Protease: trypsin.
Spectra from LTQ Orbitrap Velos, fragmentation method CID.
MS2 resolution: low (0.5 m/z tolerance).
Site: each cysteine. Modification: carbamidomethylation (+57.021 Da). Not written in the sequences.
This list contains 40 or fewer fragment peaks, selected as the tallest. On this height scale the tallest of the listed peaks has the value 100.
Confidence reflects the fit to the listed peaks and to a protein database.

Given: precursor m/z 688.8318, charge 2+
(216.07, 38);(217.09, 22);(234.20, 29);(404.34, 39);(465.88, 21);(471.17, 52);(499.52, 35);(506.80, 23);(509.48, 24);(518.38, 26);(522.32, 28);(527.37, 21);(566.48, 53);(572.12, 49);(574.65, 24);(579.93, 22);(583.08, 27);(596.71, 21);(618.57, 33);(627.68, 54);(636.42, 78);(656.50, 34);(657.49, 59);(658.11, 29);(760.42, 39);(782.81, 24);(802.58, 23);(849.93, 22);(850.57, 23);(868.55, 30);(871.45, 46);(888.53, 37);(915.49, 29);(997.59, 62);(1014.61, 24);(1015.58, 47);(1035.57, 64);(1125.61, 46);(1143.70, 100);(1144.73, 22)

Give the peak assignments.
234.20 y2; 566.48 y5; 760.42 y7; 888.53 y8; 1035.57 y9; 518.38 y9++; 868.55 b8; 1015.58 b9; 1143.70 b10; 636.42 b11++; 850.57 b8-H2O; 997.59 b9-H2O; 1125.61 b10-H2O; 509.48 y4 or y9-H2O++; 1144.73 b10 13C

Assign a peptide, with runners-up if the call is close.
EVLFQHGGFQQS
ID confidence: 0.99
Other possibilities: none

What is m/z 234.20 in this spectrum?
The peak at m/z 234.20 is y2: the last 2 residues (QS), charge 1+.

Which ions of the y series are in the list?
y2, y5, y7, y8 and y9.